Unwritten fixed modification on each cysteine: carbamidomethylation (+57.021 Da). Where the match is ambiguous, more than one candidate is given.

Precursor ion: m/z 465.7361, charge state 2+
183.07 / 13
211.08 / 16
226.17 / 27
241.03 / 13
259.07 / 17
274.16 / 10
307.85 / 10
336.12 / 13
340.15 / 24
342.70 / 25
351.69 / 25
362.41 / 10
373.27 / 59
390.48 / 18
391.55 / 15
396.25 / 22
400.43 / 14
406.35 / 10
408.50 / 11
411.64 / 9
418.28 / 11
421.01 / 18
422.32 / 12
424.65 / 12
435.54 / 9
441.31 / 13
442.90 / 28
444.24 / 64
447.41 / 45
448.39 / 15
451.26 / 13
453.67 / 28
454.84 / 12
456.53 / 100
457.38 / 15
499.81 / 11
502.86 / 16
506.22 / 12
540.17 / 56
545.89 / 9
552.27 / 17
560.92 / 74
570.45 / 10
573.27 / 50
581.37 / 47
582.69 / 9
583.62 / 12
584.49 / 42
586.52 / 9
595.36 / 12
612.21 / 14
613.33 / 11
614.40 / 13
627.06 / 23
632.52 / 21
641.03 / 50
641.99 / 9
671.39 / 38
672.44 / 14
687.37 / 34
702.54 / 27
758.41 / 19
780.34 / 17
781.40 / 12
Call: EVEEAFAK(+8), probability 0.99
PTMs: a heavy SILAC label on K8; Precursor error: -1.0 ppm; Bond coverage: 5 of 7; Organism: Staphylococcus aureus; Observed mass: 929.458 Da; Residues the ladder does not order: E1-V2, A7-K8
Fragment assignments: [(456.53, "parent-H2O++"), (444.24, "y4"), (373.27, "y3"), (573.27, "y5"), (226.17, "y2"), (351.69, "y6++"), (340.15, "b3-H2O"), (211.08, "b2-H2O")]

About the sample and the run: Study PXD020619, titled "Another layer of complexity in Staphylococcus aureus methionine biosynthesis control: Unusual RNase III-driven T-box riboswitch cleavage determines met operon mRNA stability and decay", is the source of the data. The sample was sourced from Staphylococcus aureus subsp. aureus str. Newman. Peptides were generated by digestion with trypsin. The fragments were produced by CID. The fragment scans are low resolution (about ±0.5 m/z).